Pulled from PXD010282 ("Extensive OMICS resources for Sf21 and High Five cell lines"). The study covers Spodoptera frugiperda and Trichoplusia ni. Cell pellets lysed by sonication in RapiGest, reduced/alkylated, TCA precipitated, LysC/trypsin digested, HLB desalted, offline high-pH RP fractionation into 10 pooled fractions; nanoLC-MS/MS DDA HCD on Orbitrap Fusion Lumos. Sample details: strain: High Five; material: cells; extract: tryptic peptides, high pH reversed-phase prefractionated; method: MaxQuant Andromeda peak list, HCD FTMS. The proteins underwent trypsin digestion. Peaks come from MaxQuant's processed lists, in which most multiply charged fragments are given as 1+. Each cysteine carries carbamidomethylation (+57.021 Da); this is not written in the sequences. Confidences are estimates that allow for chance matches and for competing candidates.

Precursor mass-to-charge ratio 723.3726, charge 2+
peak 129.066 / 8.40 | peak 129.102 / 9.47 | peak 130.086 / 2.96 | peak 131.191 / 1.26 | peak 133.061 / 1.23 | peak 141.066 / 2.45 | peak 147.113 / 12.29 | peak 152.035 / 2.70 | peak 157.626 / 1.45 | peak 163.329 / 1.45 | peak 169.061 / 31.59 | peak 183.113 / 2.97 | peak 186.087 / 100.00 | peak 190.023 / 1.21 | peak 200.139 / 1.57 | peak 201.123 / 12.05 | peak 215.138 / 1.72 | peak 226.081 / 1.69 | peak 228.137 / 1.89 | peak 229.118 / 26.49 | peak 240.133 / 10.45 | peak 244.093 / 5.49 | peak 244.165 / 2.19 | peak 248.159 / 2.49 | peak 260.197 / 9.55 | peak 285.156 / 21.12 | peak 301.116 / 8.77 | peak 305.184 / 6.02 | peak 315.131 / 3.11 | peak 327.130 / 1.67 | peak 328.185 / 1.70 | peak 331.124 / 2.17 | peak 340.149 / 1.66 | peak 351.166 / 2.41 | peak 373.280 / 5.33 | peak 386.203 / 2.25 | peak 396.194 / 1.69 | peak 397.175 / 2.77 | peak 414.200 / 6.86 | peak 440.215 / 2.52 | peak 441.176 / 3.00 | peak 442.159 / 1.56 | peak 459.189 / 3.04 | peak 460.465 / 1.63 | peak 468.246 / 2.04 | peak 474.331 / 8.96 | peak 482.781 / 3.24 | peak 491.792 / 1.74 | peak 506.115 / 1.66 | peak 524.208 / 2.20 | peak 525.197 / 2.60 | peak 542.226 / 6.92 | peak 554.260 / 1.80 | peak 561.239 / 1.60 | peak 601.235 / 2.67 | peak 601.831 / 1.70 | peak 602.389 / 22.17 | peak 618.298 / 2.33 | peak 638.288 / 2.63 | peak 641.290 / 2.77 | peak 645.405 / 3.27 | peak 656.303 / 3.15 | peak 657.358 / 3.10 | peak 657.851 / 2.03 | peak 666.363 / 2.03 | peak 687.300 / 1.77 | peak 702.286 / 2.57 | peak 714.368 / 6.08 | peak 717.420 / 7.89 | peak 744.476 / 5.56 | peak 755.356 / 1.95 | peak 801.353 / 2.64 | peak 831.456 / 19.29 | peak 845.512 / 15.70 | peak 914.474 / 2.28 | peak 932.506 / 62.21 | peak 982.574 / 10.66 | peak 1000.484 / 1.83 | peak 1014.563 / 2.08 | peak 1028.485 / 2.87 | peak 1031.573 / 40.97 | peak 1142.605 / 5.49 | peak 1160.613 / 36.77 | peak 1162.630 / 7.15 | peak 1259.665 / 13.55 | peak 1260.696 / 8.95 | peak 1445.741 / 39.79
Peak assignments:
147.113: y1 +K
248.159: y2 +T
305.184: y3 +G
645.405: y6 +LNL
744.476: y7 +V
845.512: y8 +T
982.574: y9 +H
491.792: y9^2
601.831: y11^2 +GY
244.093: b2 +DQ
301.116: b3 +G
601.235: b5 +YH
702.286: b6 +T
801.353: b7 +V
1028.485: b9 +LN
129.102: y1-18
130.086: y1-17
482.781: y9-18^2
657.358: y12-17^2
226.081: b2-18
1000.484: a9
714.368: precursor-18^2
1445.741: precursor
Rank 1: DQGYHTVLNLGTK (high)
Explained intensity: 21%; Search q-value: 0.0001; Neutral mass: 1444.731 Da; Order not shown by the fragments: D1-Q2, L8-N9